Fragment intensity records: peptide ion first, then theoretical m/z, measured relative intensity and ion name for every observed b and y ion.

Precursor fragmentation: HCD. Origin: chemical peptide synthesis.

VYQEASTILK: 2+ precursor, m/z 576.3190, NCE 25
<pre>
{147.113, 80} y1+;
{260.197, 70} y2+;
{263.139, 450} b2+;
{373.281, 30} y3+;
{391.198, 180} b3+;
{445.253, 360} y8++;
{474.329, 60} y4+;
{520.240, 60} b4+;
{526.785, 360} y9++;
{561.361, 150} y5+;
{591.277, 20} b5+;
{632.398, 300} y6+;
{761.440, 649} y7+;
{889.499, 999} y8+;
{1052.562, 150} y9+
</pre>

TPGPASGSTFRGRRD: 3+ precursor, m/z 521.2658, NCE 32
<pre>
{134.045, 51} y1+;
{199.108, 265} b2+;
{252.138, 20} y4++;
{256.129, 102} b3+;
{526.273, 71} y9++;
{569.789, 194} y10++;
{605.308, 234} y11++;
{653.834, 418} y12++;
{682.345, 999} y13++;
{730.871, 102} y14++
</pre>

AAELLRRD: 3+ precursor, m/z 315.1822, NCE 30
<pre>
{143.081, 80} b2+;
{280.169, 30} y4++;
{290.146, 60} y2+;
{336.711, 310} y5++;
{401.233, 490} y6++;
{436.751, 999} y7++
</pre>

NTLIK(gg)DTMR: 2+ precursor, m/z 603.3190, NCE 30
<pre>
{175.119, 100} y1+;
{216.098, 430} b2+;
{306.159, 40} y2+;
{329.182, 240} b3+;
{382.690, 30} y5++;
{407.207, 160} y3+;
{439.232, 180} y6++;
{442.266, 40} b4+;
{495.774, 230} y7++;
{522.234, 310} y4+;
{546.297, 220} y8++;
{684.404, 10} b5+;
{764.372, 959} y5+;
{877.456, 999} y6+;
{990.540, 629} y7+;
{1091.588, 30} y8+
</pre>

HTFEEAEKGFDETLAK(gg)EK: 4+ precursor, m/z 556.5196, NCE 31
<pre>
{147.113, 170} y1+;
{239.114, 160} b2+;
{258.116, 20} b4++;
{276.155, 120} y2+;
{295.169, 50} y4++;
{351.711, 100} y5++;
{386.182, 30} b3+;
{515.225, 100} b4+;
{518.293, 470} y3+;
{588.770, 80} b10++;
{589.330, 999} y4+;
{626.314, 130} y10++;
{644.267, 100} b5+;
{646.283, 350} b11++;
{702.414, 370} y5+;
{710.804, 230} b12++;
{715.305, 90} b6+;
{761.328, 210} b13++;
{817.870, 40} b14++;
{844.347, 190} b7+
</pre>

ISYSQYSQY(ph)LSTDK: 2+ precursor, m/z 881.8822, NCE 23
<pre>
{147.113, 40} y1+;
{201.123, 110} b2+;
{262.140, 90} y2+;
{363.187, 100} y3+;
{364.187, 40} b3+;
{450.219, 350} y4+;
{451.219, 190} b4+;
{563.304, 160} y5+;
{579.277, 190} b5+;
{656.776, 70} y10++;
{700.292, 210} y11++;
{742.341, 180} b6+;
{781.824, 739} y12++;
{806.333, 220} y6+;
{825.340, 280} y13++;
{829.373, 80} b7+;
{934.392, 140} y7+;
{957.431, 40} b8+;
{1021.424, 999} y8+;
{1184.487, 829} y9+;
{1200.461, 70} b9+;
{1312.546, 90} y10+;
{1313.545, 100} b10+;
{1399.578, 420} y11+;
{1400.577, 110} b11+;
{1562.641, 30} y12+
</pre>

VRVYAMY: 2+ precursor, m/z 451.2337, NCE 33
<pre>
{182.081, 719} y1+;
{256.177, 60} b2+;
{313.122, 50} y2+;
{355.245, 30} b3+;
{518.309, 170} b4+;
{589.346, 999} b5+;
{720.386, 480} b6+
</pre>

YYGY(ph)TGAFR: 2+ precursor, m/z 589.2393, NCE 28
<pre>
{175.119, 70} y1+;
{322.187, 20} y2+;
{327.134, 80} b2+;
{384.155, 40} b3+;
{393.224, 20} y3+;
{426.176, 20} y7++;
{450.246, 60} y4+;
{507.708, 210} y8++;
{551.294, 130} y5+;
{627.185, 30} b4+;
{794.323, 100} y6+;
{851.345, 999} y7+;
{1014.408, 220} y8+
</pre>

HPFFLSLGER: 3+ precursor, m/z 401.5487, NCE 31
<pre>
{175.119, 420} y1+;
{235.119, 450} b2+;
{237.637, 30} y4++;
{304.162, 60} y2+;
{361.183, 999} y3+;
{382.187, 200} b3+;
{474.267, 390} y4+;
{529.256, 370} b4+;
{561.299, 619} y5+;
{642.340, 90} b5+;
{674.383, 30} y6+;
{729.372, 40} b6+
</pre>

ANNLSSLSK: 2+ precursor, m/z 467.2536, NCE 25
<pre>
{147.113, 80} y1+;
{186.087, 569} b2+;
{234.145, 230} y2+;
{300.130, 270} b3+;
{347.229, 60} y3+;
{374.714, 60} y7++;
{413.214, 120} b4+;
{431.735, 140} y8++;
{434.261, 220} y4+;
{500.246, 20} b5+;
{521.293, 999} y5+;
{634.377, 450} y6+;
{748.420, 929} y7+;
{862.463, 70} y8+
</pre>

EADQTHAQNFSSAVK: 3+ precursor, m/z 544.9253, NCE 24
<pre>
{147.113, 90} y1+;
{201.087, 70} b2+;
{246.145, 20} y5++;
{246.181, 30} y2+;
{317.218, 40} y3+;
{319.679, 90} y6++;
{376.701, 50} y7++;
{404.250, 170} y4+;
{440.730, 20} y8++;
{476.248, 30} y9++;
{491.282, 729} y5+;
{544.778, 280} y10++;
{595.302, 999} y11++;
{638.351, 310} y6+;
{659.331, 200} y12++;
{716.844, 709} y13++;
{752.394, 320} y7+;
{880.452, 30} y8+;
{951.489, 60} y9+
</pre>

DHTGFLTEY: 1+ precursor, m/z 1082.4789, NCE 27
<pre>
{253.093, 430} b2+;
{311.124, 20} y2+;
{354.141, 430} b3+;
{411.162, 280} b4+;
{412.171, 80} y3+;
{558.231, 999} b5+;
{671.315, 969} b6+;
{672.324, 30} y5+;
{772.362, 390} b7+;
{830.393, 140} y7+;
{901.405, 569} b8+;
{967.452, 110} y8+
</pre>

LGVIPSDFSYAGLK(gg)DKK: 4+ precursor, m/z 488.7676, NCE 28
<pre>
{147.113, 70} y1+;
{171.113, 90} b2+;
{268.164, 10} y6+++;
{270.181, 709} b3+;
{275.208, 200} y2+;
{346.198, 20} y8+++;
{373.232, 20} y5++;
{375.208, 10} y9+++;
{383.265, 380} b4+;
{390.235, 40} y3+;
{401.743, 110} y6++;
{424.231, 90} y10+++;
{437.261, 330} y7++;
{480.318, 80} b5+;
{518.793, 500} y8++;
{523.935, 270} y13+++;
{561.630, 10} y14+++;
{562.309, 999} y9++;
{567.350, 20} b6+;
{632.373, 90} y4+;
{635.843, 529} y10++;
{682.377, 180} b7+;
{693.357, 390} y11++;
{736.873, 220} y12++;
{745.457, 30} y5+;
{785.399, 170} y13++;
{802.478, 210} y6+;
{829.445, 20} b8+;
{873.515, 170} y7+;
{1036.579, 40} y8+;
{1123.611, 30} y9+
</pre>